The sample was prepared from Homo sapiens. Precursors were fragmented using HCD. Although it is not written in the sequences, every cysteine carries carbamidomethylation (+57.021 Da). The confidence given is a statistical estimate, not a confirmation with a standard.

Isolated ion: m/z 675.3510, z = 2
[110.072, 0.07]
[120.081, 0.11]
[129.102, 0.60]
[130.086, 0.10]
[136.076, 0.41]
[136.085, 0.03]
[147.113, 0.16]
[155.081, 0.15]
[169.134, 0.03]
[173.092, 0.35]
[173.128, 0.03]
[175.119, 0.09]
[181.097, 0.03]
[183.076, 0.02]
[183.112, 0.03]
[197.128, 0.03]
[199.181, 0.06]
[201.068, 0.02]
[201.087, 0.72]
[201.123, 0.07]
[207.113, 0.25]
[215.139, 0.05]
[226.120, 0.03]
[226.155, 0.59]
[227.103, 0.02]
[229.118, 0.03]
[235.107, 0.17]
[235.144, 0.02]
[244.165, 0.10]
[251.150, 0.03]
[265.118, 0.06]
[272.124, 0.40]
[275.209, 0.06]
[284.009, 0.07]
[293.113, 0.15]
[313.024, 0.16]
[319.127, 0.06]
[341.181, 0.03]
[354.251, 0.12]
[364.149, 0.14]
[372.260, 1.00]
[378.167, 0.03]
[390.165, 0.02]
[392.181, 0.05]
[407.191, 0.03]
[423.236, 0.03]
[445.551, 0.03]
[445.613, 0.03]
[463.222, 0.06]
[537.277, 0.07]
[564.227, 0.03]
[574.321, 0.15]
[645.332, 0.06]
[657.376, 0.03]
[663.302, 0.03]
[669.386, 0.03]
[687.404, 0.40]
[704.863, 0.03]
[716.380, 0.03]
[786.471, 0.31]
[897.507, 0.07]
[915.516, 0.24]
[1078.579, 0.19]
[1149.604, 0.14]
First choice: AEAYEVLSDPKK - confident
Modifications: none | Monoisotopic mass: 1348.6874 Da | Organism: Homo sapiens | Neutral mass: 1348.687 Da
Annotation:
ion	m/z
y1-18	129.102
y1-17	130.086
imm(Y)	136.076
y1	147.113
a2	173.092
internal LS-28	173.128
b2-18	183.076
internal LS-18	183.112
b2	201.087
internal LS	201.123
internal AY-28	207.113
internal PK	226.155
internal EV	229.118
internal AY	235.107
internal YE-28	265.118
b3	272.124
y2	275.209
internal YE	293.113
internal DPK	341.181
y3-18	354.251
internal EAY	364.149
y3	372.260
internal YEV	392.181
internal AYEV	463.222
b5	564.227
y5	574.321
b6	663.302
y6-18	669.386
y6	687.404
y7	786.471
y8-18	897.507
y8	915.516
y9	1078.579